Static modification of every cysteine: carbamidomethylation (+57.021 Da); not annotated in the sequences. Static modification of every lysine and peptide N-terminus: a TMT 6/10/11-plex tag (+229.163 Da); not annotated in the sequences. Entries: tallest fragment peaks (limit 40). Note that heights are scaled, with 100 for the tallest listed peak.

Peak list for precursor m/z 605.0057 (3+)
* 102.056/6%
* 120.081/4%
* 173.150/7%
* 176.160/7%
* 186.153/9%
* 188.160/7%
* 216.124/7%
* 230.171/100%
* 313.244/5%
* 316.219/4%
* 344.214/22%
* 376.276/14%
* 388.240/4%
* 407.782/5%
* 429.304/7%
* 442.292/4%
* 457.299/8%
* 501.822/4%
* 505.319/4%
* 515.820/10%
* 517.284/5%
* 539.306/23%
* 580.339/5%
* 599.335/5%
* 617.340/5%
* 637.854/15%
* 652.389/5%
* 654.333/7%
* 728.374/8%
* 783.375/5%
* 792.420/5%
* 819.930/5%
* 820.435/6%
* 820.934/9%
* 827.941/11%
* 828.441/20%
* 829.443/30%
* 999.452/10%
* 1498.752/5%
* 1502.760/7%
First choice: NLKSEEDM(diox)K
Est. probability: 90%
Other contenders: none in contention
Calculated mass: 1811.9907 Da
Matched intensity: 58%
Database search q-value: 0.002
Taxon: Mus musculus
Measured neutral mass: 1811.995 Da
Order not fixed by the main ion series: S4-E5
Peak labels: 102.056 (imm. E); 230.171 (tag ion); 316.219 (a1); 344.214 (b1); 376.276 (y1); 407.782 (b3++); 429.304 (a2); 442.292 (b4-H2O++); 457.299 (b2); 515.820 (b5++); 539.306 (y2); 580.339 (b6++); 599.335 (parent-NH3+++); 637.854 (b7++); 654.333 (y3); 783.375 (y4); 999.452 (y6)

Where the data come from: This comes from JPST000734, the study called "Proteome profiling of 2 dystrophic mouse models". Biological source: Mus musculus. Experimental condition: strain: C57BL/6 background; material: tibialis anterior muscle; health: mixed: healthy and Duchenne muscular dystrophy models; time: 80 weeks of age; multiplexed genotypes: wild type, mdx, mdx52 (3 mice each); fraction: IEF fraction 69. Peptides were produced with trypsin as the protease. MS2 spectra: HCD, acquired on Q Exactive.